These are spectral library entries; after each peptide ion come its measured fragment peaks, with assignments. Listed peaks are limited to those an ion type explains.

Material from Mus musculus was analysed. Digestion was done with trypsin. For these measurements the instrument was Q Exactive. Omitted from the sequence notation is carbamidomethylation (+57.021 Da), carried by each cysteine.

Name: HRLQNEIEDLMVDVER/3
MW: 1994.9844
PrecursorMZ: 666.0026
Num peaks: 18
175.119 196 y1
242.149 96 int LQ
389.702 999 b6++
403.230 472 y3
446.244 150 b7++
510.765 131 b8++
518.258 195 y4
568.278 773 b9++
617.329 603 y5
649.352 130 b5
748.367 909 y6
750.401 147 a6
778.399 719 b6
861.451 441 y7
976.479 487 y8
1105.517 465 y9
1106.527 487 y9 isotope
1135.552 453 b9
Probability: 0.99

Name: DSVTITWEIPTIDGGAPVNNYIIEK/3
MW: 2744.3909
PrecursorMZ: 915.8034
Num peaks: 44
147.113 45 y1
159.092 44 imm W
169.134 138 int PV-CO
181.097 76 int PT-H2O
197.128 103 int PV
199.108 73 int PT
203.066 45 b2
215.139 45 int TI
230.077 42 int DGG
258.145 105 y2-H2O
276.155 35 y2
284.124 179 b3-H2O
288.134 195 int TW
294.181 38 int IPT-H2O
311.171 125 int PVN
312.191 84 int IPT
316.129 79 int WE
325.186 38 int GAPV
385.171 479 b4-H2O
389.239 109 y3
392.156 120 int NNY
403.182 120 b4
417.176 196 int TWE
425.213 45 int PVNN
427.218 234 int PTID
498.255 124 b5-H2O
502.324 111 y4
505.239 82 int NNYI
530.260 86 int ITWE
541.264 46 int PTIDGG
545.300 354 y9++
588.275 153 int PVNNY
617.313 49 b6
701.362 152 int PVNNYI
779.426 99 y6
893.471 355 y7
932.435 49 b8
992.543 38 y8
1027.509 79 b9-H2O
1089.594 999 y9
1160.632 42 y10
1217.649 38 y11
1274.662 186 y12
1389.696 137 y13
Probability: 0.99

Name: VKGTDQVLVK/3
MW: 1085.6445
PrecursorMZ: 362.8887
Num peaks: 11
130.087 287 y1-NH3
147.113 999 y1
159.078 97 int GT
185.166 463 int VL-CO
213.160 109 int VL
228.172 220 b2
246.182 729 y2
359.267 785 y3
402.200 200 int KGTD
569.368 176 y5-NH3
629.327 162 b6
Probability: 0.99